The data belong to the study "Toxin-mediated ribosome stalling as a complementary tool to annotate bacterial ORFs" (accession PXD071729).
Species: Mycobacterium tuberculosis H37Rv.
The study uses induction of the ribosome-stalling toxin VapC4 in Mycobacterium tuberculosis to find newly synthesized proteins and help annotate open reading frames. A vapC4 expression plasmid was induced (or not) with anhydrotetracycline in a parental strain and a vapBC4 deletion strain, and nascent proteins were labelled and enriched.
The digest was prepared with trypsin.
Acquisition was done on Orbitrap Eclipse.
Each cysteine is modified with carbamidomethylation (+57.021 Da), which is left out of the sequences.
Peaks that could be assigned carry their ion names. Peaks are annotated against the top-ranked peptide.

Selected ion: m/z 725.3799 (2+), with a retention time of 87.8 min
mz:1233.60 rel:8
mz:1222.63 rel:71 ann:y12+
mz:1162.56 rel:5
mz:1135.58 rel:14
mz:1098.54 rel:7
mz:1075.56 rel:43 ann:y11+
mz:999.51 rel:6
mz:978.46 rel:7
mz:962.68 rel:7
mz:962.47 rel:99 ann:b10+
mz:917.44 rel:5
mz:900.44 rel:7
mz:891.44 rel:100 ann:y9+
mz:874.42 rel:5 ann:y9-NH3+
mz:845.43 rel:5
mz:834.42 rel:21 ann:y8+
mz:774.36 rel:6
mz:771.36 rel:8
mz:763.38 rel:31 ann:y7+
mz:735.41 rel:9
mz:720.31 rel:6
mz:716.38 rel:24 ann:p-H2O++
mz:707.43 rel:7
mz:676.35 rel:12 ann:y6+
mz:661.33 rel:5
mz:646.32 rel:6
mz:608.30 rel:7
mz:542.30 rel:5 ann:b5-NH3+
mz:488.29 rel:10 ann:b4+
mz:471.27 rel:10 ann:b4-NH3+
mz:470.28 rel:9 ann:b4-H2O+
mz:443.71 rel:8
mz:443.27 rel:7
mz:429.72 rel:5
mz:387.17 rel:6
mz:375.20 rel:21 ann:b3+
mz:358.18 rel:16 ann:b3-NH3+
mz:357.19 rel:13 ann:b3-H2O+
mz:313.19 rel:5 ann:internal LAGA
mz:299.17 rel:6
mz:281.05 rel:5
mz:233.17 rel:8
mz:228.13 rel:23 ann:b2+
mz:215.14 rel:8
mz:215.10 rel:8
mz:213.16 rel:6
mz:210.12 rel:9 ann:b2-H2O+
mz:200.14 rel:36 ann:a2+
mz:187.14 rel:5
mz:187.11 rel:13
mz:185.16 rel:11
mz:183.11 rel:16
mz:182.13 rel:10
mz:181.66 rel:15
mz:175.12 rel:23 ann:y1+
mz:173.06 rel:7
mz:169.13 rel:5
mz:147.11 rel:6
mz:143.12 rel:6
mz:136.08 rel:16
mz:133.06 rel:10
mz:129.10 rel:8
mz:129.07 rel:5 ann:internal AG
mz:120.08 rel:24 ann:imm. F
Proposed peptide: QVFLAGASGMALER
Conf.: confident
Molecular formula: C63H104N18O19S
Calculated mass: 1448.7446 Da
Matched intensity: 66%
Organism: Mycobacterium tuberculosis
Order not fixed by the main ion series: Q1-V2, G9-M10, A11-E13